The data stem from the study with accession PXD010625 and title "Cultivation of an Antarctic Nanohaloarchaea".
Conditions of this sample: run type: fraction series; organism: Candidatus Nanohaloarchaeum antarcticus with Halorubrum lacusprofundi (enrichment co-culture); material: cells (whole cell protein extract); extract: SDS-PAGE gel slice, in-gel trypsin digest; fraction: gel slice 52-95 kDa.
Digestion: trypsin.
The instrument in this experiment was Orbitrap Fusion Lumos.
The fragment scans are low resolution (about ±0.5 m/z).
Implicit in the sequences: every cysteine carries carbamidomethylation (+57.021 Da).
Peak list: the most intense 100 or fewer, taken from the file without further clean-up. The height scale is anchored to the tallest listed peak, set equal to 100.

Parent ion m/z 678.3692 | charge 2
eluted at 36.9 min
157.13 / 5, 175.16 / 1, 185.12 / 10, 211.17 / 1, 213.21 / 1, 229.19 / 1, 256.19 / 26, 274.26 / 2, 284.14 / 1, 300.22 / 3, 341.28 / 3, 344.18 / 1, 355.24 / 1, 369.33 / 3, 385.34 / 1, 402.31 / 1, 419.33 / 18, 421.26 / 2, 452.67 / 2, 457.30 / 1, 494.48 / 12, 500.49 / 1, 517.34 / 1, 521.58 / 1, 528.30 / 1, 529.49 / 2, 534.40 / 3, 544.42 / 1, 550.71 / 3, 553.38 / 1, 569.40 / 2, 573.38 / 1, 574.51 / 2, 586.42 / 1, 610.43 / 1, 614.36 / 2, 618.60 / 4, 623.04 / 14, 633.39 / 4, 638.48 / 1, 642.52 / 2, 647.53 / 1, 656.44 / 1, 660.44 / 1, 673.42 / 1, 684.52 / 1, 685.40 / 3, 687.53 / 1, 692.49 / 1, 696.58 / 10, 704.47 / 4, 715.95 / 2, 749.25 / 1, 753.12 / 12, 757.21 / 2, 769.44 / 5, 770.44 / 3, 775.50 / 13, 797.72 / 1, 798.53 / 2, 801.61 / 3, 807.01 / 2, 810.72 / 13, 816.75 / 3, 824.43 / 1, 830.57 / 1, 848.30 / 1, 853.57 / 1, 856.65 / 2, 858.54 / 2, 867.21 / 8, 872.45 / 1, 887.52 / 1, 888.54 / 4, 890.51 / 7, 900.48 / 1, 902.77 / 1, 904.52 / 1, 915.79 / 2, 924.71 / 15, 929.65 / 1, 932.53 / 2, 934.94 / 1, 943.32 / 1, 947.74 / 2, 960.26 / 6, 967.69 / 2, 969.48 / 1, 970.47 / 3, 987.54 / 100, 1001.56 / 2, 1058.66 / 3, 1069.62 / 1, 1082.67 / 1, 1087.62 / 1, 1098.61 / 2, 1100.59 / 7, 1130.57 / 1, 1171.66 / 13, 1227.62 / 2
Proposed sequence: AIALPDAAVDPFR
Certainty: secure
Competing matches: nothing close
Monoisotopic mass: 1354.7245 Da | Intensity explained: 51% | Bond coverage: 9 of 12 | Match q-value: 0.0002 | Measured neutral mass: 1354.724 Da | Stretches of unproven order: A1-I2, P11-R13
Annotation:
b2 185.12
b3 256.19
a4 341.28
b4 369.33
y3 419.33
y9++ 494.48
y4 534.40
y5 633.39
y6 704.47
y7 775.50
y8 890.51
y9-NH3 970.47
y9 987.54
y10 1100.59
y11 1171.66